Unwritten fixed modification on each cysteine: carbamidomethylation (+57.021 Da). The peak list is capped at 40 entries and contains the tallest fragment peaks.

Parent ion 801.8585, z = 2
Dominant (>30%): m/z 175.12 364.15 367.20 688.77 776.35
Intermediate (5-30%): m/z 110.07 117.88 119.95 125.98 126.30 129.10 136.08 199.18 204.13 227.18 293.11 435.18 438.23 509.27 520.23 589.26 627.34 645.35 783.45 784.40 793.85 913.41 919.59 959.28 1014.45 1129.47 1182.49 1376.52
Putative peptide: LLSCDTHQQQGCR [firm, 99%]
PTMs: only the fixed ones
Monoisotopic mass: 1601.7039 Da
Precursor error: -0.9 ppm
Share of listed intensity explained: 47%
Bonds covered: 7 of 12
Source protein: Tubulointerstitial nephritis antigen-like (TINAGL1, Q9GZM7)
Peptide ends: one end was not made by the enzyme
Order not shown by the fragments: S3-C4, Q10-C12
Peak identities: 110.07: imm. H; 175.12: y1; 199.18: a2; 227.18: b2; 520.23: y4; 589.26: b5; 688.77: y11^2; 776.35: y6; 913.41: y7; 1014.45: y8; 1129.47: y9; 1376.52: y11

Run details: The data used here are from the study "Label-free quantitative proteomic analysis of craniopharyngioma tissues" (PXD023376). Organism: Homo sapiens. The enzyme used for digestion was trypsin. Instrument: Q Exactive Plus, HCD.